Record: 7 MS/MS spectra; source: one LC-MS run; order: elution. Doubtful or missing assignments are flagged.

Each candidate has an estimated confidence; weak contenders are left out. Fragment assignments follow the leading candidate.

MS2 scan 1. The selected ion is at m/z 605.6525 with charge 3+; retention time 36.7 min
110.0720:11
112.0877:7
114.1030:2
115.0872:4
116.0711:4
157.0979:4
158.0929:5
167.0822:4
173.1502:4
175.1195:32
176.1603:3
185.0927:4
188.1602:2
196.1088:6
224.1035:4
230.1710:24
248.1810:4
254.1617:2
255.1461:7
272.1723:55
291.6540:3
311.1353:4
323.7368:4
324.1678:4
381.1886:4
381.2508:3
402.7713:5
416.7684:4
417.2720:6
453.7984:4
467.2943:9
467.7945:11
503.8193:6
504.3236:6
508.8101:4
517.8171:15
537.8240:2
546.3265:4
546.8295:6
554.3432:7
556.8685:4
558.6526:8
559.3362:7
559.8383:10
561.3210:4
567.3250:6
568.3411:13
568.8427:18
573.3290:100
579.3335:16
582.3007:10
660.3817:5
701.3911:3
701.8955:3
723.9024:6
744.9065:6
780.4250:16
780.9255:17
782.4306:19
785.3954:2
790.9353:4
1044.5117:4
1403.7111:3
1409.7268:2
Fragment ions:
175.1195 → y1
272.1723 → y2
381.2508 → b3 2+
416.7684 → b4 2+
467.2943 → b5 2+
517.8171 → b6 2+
568.3411 → b7 2+
660.3817 → b9 2+
158.0929 → y1-NH3
254.1617 → y2-H2O
255.1461 → y2-NH3
582.3007 → y6-H3PO4
291.6540 → y6-H3PO4 2+
508.8101 → b6-H2O 2+
559.3362 → b7-H2O 2+
112.0877 → imm(R-NH3)
230.1710 → cleaved tag
559.8383 → b7-H2O 2+ 13C
568.8427 → b7 2+ 13C
Ranked matches: {"[TMT6plex]-SK[TMT6plex]SATTTPSGS[Phospho]PR": "95%"}

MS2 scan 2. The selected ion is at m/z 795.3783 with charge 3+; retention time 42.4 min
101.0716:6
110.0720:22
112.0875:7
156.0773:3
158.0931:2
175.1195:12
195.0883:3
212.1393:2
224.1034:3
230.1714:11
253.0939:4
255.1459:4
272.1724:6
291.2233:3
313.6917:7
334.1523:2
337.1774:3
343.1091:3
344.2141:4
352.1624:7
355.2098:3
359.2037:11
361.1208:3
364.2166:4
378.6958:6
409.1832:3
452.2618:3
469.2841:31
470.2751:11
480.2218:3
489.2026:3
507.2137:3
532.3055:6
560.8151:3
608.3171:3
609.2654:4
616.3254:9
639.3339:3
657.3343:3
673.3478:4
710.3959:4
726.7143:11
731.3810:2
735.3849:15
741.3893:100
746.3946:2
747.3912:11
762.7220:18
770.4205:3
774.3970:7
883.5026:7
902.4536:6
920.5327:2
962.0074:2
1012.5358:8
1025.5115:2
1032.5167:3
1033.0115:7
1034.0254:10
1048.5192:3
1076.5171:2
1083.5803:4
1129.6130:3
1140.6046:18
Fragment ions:
175.1195 → y1
272.1724 → y2
470.2751 → y4
313.6917 → y5 2+
364.2166 → y6 2+
469.2841 → y8 2+
344.2141 → b1
616.3254 → b4
673.3478 → b5
774.3970 → b6
902.4536 → b7
1076.5171 → b9
158.0931 → y1-NH3
255.1459 → y2-NH3
355.2098 → y3-H2O
452.2618 → y4-H2O
710.3959 → y6-NH3
920.5327 → y8-NH3
532.3055 → y10-H3PO4 2+
1048.5192 → a9
762.7220 → precursor-H3PO4 3+
101.0716 → imm(Q)
112.0875 → imm(R-NH3)
230.1714 → cleaved tag
Ranked matches: {"[TMT6plex]-NTGNGTQSSM[Oxidation]GS[Phospho]PLTRPTPR": "98%"}

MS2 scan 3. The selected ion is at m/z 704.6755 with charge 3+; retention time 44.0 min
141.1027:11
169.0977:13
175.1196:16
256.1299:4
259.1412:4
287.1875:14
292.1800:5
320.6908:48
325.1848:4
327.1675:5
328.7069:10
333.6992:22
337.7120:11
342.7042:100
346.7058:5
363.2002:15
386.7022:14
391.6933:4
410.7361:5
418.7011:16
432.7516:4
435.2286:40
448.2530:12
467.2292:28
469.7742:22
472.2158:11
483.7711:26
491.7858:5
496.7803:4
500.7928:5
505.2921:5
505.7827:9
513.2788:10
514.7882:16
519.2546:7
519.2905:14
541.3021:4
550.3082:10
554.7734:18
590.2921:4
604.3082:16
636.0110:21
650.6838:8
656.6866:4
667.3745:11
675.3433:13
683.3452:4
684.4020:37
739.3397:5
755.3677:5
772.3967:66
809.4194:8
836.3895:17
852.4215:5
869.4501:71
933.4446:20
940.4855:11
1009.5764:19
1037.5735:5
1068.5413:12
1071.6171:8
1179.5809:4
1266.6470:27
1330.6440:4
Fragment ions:
175.1196 → y1
363.2002 → y3
739.3397 → y7
836.3895 → y8
418.7011 → y8 2+
933.4446 → y9
467.2292 → y9 2+
1330.6440 → y14
391.6933 → b4 2+
519.2546 → b7 2+
554.7734 → b8 2+
1179.5809 → b9
590.2921 → b9 2+
259.1412 → y2-NH3
604.3082 → y6-CH4SO
675.3433 → y7-CH4SO
772.3967 → y8-CH4SO
386.7022 → y8-CH4SO 2+
869.4501 → y9-CH4SO
435.2286 → y9-CH4SO 2+
940.4855 → y10-CH4SO
1068.5413 → y12-CH4SO
1266.6470 → y14-CH4SO
292.1800 → b3-H2O 2+
684.4020 → b4-H3PO4
342.7042 → b4-H3PO4 2+
505.7827 → b8-H3PO4 2+
541.3021 → b9-H3PO4 2+
683.3452 → precursor-CH4SO 3+
256.1299 → internal PTG
327.1675 → internal PTGA
Ranked matches: {"[TMT6plex]-RNTT[Phospho]PTGAAPPAGM[Oxidation]TSTR": "45%", "[TMT6plex]-RNT[Phospho]TPTGAAPPAGM[Oxidation]TSTR": "40%"}
The fragments leave the site open.

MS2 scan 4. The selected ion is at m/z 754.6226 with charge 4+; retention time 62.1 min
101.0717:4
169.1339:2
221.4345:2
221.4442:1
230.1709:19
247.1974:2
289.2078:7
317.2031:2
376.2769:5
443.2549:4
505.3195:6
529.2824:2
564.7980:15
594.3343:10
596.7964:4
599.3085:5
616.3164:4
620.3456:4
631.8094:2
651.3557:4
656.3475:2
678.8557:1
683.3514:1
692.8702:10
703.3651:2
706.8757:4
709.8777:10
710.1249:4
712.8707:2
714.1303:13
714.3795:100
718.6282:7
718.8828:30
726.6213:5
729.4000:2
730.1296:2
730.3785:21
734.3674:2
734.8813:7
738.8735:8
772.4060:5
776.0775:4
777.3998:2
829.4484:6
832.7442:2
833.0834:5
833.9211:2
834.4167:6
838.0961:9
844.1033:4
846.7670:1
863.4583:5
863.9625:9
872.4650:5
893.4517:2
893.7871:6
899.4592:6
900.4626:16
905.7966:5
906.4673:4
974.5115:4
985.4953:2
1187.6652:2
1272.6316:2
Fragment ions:
376.2769 → y1
505.3195 → y2
620.3456 → y3
1187.6652 → y8
594.3343 → y8 2+
651.3557 → y9 2+
772.4060 → y11 2+
317.2031 → b1
596.7964 → b8 2+
974.5115 → y6-NH3
706.8757 → y10-NH3 2+
863.4583 → y13-H3PO4 2+
529.2824 → b3-CH4SO
616.3164 → b4-CH4SO
729.4000 → b5-CH4SO
289.2078 → a1
730.1296 → precursor-H3PO4 4+
101.0717 → imm(Q)
230.1709 → cleaved tag
863.9625 → y13-H3PO4 2+ 13C
Ranked matches: {"[TMT6plex]-SM[Oxidation]ESLRQDS[Phospho]LNQNPVSQRDEK[TMT6plex]": "85%"}

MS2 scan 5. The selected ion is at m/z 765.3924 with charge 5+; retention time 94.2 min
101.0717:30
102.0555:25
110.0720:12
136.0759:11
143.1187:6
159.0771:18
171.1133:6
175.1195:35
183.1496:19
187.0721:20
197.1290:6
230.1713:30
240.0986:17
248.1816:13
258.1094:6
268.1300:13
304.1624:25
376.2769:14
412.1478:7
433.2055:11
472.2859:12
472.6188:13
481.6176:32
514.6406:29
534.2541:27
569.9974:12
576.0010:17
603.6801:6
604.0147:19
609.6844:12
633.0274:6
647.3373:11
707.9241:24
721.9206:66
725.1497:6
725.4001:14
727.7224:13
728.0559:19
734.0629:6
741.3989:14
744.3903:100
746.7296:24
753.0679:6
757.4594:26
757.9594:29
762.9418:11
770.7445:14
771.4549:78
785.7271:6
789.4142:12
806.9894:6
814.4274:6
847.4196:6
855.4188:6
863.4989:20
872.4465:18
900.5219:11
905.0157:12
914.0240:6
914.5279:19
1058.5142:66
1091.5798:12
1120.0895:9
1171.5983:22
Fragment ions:
175.1195 → y1
304.1624 → y2
433.2055 → y3
534.2541 → y4
647.3373 → y5
744.3903 → y6
872.4465 → y7
1058.5142 → y9
1171.5983 → y10
721.9206 → b8 2+
481.6176 → b8 3+
771.4549 → b9 2+
514.6406 → b9 3+
863.4989 → b11 2+
576.0010 → b11 3+
914.0240 → b12 2+
609.6844 → b12 3+
855.4188 → y7-NH3
762.9418 → b9-NH3 2+
905.0157 → b12-H2O 2+
143.1187 → internal GL-CO
159.0771 → internal GE-CO
171.1133 → internal GL
187.0721 → internal GE
197.1290 → internal VP
240.0986 → internal EQ-H2O
258.1094 → internal EQ
101.0717 → imm(Q)
102.0555 → imm(E)
230.1713 → cleaved tag
Ranked matches: {"[TMT6plex]-NRK[TMT6plex]PSLC[Carbamidomethyl]QVPSTSS[Phospho]TDGAGGLLGEQPLTEER": "25%", "[TMT6plex]-NRK[TMT6plex]PSLC[Carbamidomethyl]QVPSTS[Phospho]STDGAGGLLGEQPLTEER": "25%", "[TMT6plex]-NRK[TMT6plex]PSLC[Carbamidomethyl]QVPSTSST[Phospho]DGAGGLLGEQPLTEER": "20%", "[TMT6plex]-NRK[TMT6plex]PSLC[Carbamidomethyl]QVPST[Phospho]SSTDGAGGLLGEQPLTEER": "15%"}
The fragments leave the site open.

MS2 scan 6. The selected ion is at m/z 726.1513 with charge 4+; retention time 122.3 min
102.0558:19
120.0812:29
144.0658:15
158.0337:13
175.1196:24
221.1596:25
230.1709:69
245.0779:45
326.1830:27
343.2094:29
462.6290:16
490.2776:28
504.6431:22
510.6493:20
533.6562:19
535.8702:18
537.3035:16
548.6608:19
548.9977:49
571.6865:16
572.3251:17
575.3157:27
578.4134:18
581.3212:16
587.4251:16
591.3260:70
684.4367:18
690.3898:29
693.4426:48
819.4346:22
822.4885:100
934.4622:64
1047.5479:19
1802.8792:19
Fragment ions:
175.1196 → y1
343.2094 → y3
490.2776 → y4
591.3260 → y5
690.3898 → y6
819.4346 → y7
934.4622 → y8
1047.5479 → y9
587.4251 → b1
581.3212 → b10 3+
326.1830 → y3-NH3
1802.8792 → y17-H3PO4
535.8702 → b4-H3PO4 2+
693.4426 → b7-H3PO4 2+
822.4885 → b10-H3PO4 2+
245.0779 → internal DE
102.0558 → imm(E)
120.0812 → imm(F)
230.1709 → cleaved tag
Ranked matches: {"[TMT6plex]-K[TMT6plex]K[TMT6plex]GS[Phospho]ISDGSNILDEVTFPAR": "85%", "[TMT6plex]-K[TMT6plex]K[TMT6plex]GSIS[Phospho]DGSNILDEVTFPAR": "10%"}
The fragments leave the site open.

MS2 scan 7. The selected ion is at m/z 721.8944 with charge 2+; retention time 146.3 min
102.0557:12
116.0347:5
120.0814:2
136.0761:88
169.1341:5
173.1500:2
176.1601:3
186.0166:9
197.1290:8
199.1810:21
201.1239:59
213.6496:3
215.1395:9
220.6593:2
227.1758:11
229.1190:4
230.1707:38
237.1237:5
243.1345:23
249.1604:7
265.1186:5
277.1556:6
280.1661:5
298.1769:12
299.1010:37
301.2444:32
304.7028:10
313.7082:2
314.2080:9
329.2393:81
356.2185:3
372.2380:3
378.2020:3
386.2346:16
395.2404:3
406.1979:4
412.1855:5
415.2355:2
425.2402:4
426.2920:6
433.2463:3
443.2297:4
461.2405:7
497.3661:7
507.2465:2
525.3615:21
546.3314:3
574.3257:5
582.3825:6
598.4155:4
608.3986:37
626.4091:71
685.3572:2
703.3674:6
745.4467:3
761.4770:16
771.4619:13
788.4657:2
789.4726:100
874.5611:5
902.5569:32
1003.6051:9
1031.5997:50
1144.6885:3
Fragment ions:
186.0166 → y1
299.1010 → y2
412.1855 → y3
329.2393 → b1
426.2920 → b2
525.3615 → b3
626.4091 → b4
789.4726 → b5
902.5569 → b6
1031.5997 → b7
1144.6885 → b8
201.1239 → y2-H3PO4
314.2080 → y3-H3PO4
608.3986 → b4-H2O
771.4619 → b5-H2O
301.2444 → a1
497.3661 → a3
598.4155 → a4
761.4770 → a5
874.5611 → a6
1003.6051 → a7
169.1341 → internal PV-CO
197.1290 → internal PV
199.1810 → internal LL-CO
215.1395 → internal LE-CO
227.1758 → internal LL
237.1237 → internal TY-CO
243.1345 → internal LE
249.1604 → internal YL-CO
265.1186 → internal TY
277.1556 → internal YL
280.1661 → internal PVT-H2O
298.1769 → internal PVT
356.2185 → internal LEL
378.2020 → internal TYL
406.1979 → internal YLE
461.2405 → internal PVTY
507.2465 → internal TYLE
574.3257 → internal PVTYL
703.3674 → internal PVTYLE
102.0557 → imm(E)
136.0761 → imm(Y)
230.1707 → cleaved tag
Ranked matches: {"[TMT6plex]-VPVTYLELLS[Phospho]": "99%"}

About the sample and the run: The analysed material came from Mus musculus. Urea lysis, trypsin digestion, TMT 6/10-plex labelling, pTyr IP plus IMAC, pSer/pThr motif IP, high-pH fractionation, Fe-NTA; nanoLC-MS/MS on Q Exactive Plus/HF-X Orbitrap, HCD. Experimental condition: method: TMT labelled, phosphopeptide enrichment, LC-MS/MS. Proteins were cut into peptides with trypsin. The spectra were recorded with HCD fragmentation.